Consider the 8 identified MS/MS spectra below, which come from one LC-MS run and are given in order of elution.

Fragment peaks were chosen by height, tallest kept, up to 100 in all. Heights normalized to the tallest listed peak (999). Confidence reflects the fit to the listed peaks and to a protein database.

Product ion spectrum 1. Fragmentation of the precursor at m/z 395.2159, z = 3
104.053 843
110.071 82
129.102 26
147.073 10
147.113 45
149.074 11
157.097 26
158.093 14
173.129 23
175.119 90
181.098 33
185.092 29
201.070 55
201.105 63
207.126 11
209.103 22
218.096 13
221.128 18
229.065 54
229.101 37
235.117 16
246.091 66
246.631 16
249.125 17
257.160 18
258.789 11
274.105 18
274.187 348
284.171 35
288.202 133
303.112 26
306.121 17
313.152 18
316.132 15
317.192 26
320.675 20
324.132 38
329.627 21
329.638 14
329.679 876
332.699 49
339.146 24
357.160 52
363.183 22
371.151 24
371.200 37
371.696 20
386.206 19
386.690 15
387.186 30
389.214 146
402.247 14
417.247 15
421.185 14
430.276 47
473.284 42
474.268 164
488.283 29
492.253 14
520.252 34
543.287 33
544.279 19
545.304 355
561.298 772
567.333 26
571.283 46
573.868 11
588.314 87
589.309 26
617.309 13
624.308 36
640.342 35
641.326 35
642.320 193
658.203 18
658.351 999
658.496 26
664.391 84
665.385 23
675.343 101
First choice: HADPVPHLAAR, probability 0.90
Precursor neutral mass: 1182.626 Da
Explained peaks:
175.12  y1
317.19  y3
430.28  y4
567.33  y5
284.17  y5++
664.39  y6
332.70  y6++
209.10  b2
324.13  b3
421.19  b4
520.25  b5
617.31  b6
158.09  y1-NH3
207.13  y4-NH3++
306.12  b3-H2O
492.25  a5
589.31  a6
389.21  prec-H2O+++
110.07  imm H
Likely co-fragmented peptide: MPSGEIR, charge 2, m/z 395.20; its peaks: b2 229.10, y2 288.20, b3 316.13, y3 417.25, y4 474.27, y5 561.30, y6 658.35

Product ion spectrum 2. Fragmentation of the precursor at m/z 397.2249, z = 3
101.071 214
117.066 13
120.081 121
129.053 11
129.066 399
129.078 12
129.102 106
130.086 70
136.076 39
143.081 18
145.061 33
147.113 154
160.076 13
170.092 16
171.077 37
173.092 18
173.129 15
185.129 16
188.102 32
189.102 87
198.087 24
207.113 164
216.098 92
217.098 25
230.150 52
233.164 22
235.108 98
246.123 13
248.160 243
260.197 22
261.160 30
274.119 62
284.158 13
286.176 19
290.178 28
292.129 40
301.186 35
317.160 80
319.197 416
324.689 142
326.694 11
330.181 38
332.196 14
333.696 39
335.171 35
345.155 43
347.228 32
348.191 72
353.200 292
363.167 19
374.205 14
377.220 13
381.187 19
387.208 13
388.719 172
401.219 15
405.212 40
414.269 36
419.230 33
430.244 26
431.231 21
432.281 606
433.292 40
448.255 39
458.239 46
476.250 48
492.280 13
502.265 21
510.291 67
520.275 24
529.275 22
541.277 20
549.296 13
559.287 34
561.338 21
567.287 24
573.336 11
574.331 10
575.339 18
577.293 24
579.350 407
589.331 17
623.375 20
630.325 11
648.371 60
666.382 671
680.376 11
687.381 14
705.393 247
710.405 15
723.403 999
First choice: KHDVSLYSLK, probability 0.90
Precursor neutral mass: 1188.653 Da
Explained peaks:
147.11  y1
260.20  y2
347.23  y3
510.29  y4
623.38  y5
710.41  y6
381.19  b3
567.29  b5
680.38  b6
129.10  y1-H2O
130.09  y1-NH3
492.28  y4-H2O
136.08  imm Y
Likely co-fragmented peptide: AGSFLATK, charge 2, m/z 397.72; its peaks: b2 129.07, b3 216.10, y2 248.16, y3 319.20, b4 363.17, y4 432.28, b5 476.25, y5 579.35, y6 666.38, y7 723.40

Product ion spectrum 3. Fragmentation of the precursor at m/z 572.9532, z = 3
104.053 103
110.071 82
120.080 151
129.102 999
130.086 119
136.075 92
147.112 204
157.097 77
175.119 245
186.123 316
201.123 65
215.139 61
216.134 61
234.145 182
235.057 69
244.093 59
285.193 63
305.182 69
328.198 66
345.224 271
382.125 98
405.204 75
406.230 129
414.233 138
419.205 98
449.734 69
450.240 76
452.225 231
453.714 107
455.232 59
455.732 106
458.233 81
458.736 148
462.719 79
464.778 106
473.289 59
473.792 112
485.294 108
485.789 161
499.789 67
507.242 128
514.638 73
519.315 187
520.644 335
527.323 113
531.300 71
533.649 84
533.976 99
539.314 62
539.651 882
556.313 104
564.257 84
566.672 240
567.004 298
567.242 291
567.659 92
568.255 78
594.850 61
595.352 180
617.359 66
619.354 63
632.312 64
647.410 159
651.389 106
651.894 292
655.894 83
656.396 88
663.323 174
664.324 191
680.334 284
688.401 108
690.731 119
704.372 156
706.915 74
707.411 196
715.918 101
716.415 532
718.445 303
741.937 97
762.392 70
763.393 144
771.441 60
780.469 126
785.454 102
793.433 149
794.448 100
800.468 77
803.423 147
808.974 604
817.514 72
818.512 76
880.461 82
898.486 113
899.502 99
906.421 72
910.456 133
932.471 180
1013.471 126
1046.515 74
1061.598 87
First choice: ITHHANYSLIDYNR, probability 0.90
Precursor neutral mass: 1715.838 Da
Explained peaks:
175.12  y1
452.23  y3
680.33  y5
880.46  y7
215.14  b2
419.21  b7++
462.72  b8++
906.42  b8-H2O
453.71  b8-H2O++
110.07  imm H
136.08  imm Y
Likely co-fragmented peptide: VGKELKDQVAKLTASK, charge 3, m/z 572.34; its peaks: y1 147.11, b2 157.10, y2 234.15, b3 285.19, y3 305.18, y4 406.23, b4 414.23, y5 519.32, y6 647.41, y7 718.45, y8 817.51

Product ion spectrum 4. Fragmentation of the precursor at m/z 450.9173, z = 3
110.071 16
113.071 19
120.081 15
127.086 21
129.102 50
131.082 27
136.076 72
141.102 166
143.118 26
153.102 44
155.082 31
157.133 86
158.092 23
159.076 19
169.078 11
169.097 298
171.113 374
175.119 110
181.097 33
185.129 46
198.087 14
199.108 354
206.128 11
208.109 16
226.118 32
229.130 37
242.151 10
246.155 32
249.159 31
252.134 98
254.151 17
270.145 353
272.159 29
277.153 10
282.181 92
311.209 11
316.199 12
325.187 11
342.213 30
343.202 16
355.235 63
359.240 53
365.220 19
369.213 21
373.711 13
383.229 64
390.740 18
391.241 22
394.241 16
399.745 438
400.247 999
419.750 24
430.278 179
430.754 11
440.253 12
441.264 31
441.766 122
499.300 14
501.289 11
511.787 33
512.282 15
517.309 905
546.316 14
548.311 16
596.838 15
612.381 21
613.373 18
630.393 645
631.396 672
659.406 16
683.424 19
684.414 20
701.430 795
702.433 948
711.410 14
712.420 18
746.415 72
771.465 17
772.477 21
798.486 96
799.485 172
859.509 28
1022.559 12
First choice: GTGLYLDTNIKR, probability 0.90
Precursor neutral mass: 1349.730 Da
Explained peaks:
175.12  y1
631.40  y5
316.20  y5++
746.42  y6
373.71  y6++
859.51  y7
1022.56  y8
511.79  y8++
596.84  y10++
159.08  b2
158.09  y1-NH3
613.37  y5-H2O
198.09  b3-H2O
131.08  a2
136.08  imm Y
Likely co-fragmented peptide: TPALSALAR, charge 2, m/z 450.27; its peaks: b2 199.11, y2 246.16, b3 270.15, y3 359.24, b4 383.23, y4 430.28, y5 517.31, y6 630.39, y7 701.43, y8 798.49

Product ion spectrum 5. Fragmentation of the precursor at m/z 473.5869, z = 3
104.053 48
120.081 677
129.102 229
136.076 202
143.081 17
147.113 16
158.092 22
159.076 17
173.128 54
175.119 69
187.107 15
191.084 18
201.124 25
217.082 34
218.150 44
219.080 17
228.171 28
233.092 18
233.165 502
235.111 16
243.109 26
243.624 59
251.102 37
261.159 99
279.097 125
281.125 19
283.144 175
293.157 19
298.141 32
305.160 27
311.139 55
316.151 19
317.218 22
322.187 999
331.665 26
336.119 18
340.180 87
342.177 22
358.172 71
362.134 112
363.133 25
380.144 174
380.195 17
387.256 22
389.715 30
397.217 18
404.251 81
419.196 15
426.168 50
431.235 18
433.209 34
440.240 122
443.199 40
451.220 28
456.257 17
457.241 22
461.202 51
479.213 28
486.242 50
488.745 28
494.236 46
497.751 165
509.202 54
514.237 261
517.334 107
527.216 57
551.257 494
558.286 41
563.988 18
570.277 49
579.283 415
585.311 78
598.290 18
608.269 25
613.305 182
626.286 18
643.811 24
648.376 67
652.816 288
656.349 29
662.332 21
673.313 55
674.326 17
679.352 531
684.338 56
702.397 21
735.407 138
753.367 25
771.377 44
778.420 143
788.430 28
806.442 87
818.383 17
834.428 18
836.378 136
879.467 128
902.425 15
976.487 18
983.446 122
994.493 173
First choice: DRNGAVASMLSVAK, probability 0.90
Precursor neutral mass: 1417.739 Da
Explained peaks:
147.11  y1
218.15  y2
317.22  y3
404.25  y4
517.33  y5
648.38  y6
735.41  y7
806.44  y8
443.20  b4
514.24  b5
613.31  b6
684.34  b7
771.38  b8
129.10  y1-H2O
201.12  y2-NH3
788.43  y8-H2O
753.37  b8-H2O
486.24  a5
585.31  a6
656.35  a7
104.05  imm M

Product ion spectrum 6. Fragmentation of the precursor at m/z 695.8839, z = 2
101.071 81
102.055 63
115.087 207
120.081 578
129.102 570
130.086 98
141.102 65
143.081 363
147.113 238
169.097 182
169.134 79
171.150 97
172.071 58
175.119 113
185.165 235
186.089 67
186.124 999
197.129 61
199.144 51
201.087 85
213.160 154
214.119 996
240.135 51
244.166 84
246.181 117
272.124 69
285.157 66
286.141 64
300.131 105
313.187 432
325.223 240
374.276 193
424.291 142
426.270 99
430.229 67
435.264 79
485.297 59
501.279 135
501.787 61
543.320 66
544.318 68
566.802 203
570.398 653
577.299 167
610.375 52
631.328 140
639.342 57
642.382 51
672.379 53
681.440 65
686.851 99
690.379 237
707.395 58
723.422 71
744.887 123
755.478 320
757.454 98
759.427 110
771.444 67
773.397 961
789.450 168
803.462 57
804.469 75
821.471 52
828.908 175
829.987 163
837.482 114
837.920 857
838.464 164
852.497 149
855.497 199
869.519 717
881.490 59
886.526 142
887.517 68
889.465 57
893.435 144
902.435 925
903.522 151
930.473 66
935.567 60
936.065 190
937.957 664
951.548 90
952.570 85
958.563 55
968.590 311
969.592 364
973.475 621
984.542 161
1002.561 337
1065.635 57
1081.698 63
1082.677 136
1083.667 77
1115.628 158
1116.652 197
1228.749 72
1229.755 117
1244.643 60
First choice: LGDFAKGAELLEK, probability 0.90
Precursor neutral mass: 1389.753 Da
Explained peaks:
147.11  y1
759.43  y7
887.52  y8
958.56  y9
639.34  y12++
286.14  b3
1115.63  b11
1244.64  b12
129.10  y1-H2O
130.09  y1-NH3
485.30  y4-NH3
869.52  y8-H2O
435.26  y8-H2O++
544.32  y10-H2O++
102.06  imm E
120.08  imm F
Likely co-fragmented peptide: NVVIKDSVFLVNGQPVKVK, charge 3, m/z 695.08; its peaks: b2 214.12, y2 246.18, b3 313.19, y3 374.28, b4 426.27, y5 570.40, y7 755.48, b8 855.50, y9 968.59, b9 1002.56, y11 1228.75

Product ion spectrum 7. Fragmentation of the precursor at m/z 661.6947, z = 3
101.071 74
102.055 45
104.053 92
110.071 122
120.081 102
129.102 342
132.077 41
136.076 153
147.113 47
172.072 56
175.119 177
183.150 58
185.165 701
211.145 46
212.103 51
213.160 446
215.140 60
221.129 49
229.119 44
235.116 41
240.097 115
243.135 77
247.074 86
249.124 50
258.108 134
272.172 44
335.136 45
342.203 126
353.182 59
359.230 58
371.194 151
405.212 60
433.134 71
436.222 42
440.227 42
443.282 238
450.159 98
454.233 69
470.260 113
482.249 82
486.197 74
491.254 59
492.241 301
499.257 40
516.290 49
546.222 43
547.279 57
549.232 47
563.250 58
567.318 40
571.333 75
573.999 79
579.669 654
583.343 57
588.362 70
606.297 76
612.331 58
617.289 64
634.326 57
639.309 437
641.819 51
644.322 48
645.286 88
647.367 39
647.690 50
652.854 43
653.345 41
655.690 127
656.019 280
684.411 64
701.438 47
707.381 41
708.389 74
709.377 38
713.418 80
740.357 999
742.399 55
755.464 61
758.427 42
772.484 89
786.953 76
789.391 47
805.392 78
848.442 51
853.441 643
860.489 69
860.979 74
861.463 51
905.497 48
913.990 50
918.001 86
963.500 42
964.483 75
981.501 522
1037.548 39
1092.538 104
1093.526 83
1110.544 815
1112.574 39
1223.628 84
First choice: MDFFDRTGKIAIGSRLR, probability 0.90
Precursor neutral mass: 1982.062 Da
Explained peaks:
175.12  y1
588.36  y5
701.44  y6
772.48  y7
443.28  y8++
579.67  y15+++
247.07  b2
606.30  b10++
641.82  b11++
848.44  b15++
571.33  y5-NH3
684.41  y6-NH3
755.46  y7-NH3
713.42  y13-NH3++
786.95  y14-NH3++
860.49  y15-NH3++
918.00  y16-NH3++
655.69  prec-H2O+++
656.02  prec-NH3+++
104.05  imm M
120.08  imm F

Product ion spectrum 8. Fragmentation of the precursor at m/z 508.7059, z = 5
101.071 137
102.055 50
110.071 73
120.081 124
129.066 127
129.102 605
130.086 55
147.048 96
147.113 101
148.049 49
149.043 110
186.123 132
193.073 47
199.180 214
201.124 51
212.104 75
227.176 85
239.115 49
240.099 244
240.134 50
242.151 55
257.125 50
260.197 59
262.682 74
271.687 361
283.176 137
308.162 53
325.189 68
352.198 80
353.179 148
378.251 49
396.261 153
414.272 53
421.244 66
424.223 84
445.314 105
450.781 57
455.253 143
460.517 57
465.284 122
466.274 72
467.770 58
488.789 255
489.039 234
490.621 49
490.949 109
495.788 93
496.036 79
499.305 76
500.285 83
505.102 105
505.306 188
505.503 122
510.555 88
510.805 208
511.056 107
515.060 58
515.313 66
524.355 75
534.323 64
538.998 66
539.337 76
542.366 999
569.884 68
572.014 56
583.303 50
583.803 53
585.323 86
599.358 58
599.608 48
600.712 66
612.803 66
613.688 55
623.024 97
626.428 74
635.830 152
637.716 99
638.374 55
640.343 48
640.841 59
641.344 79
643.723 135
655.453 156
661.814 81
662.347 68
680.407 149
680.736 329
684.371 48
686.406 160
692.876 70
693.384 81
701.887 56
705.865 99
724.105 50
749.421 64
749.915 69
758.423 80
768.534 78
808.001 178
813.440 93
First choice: QQLIQEGKPEHLLEKILPGKLK, probability 0.99
Precursor neutral mass: 2538.493 Da
Explained peaks:
147.11  y1
260.20  y2
445.31  y4
542.37  y5
271.69  y5++
655.45  y6
768.53  y7
569.88  y10++
626.43  y11++
808.00  y14++
539.00  y14+++
600.71  y16+++
643.72  y17+++
686.41  y18+++
724.11  y19+++
257.13  b2
129.10  y1-H2O
130.09  y1-NH3
239.12  b2-H2O
240.10  b2-NH3
352.20  b3-H2O
353.18  b3-NH3
465.28  b4-H2O
635.83  b11-H2O++
813.44  b14-H2O++
101.07  a1
505.10  prec-H2O^5
505.31  prec-NH3^5
283.18  int. GKP
396.26  int. LPGK
102.06  imm E
110.07  imm H
505.50  prec-NH3^5 13C

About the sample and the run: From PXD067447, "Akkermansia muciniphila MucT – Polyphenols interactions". The origin of the sample is Akkermansia muciniphila ATCC BAA-835. The sample: strain: MucT (ATCC BAA-835); material: cells; medium: basal medium; treatment: vehicle control; time: 12 h. The protease here was trypsin. Spectra were recorded on Orbitrap Exploris 480 using HCD fragmentation.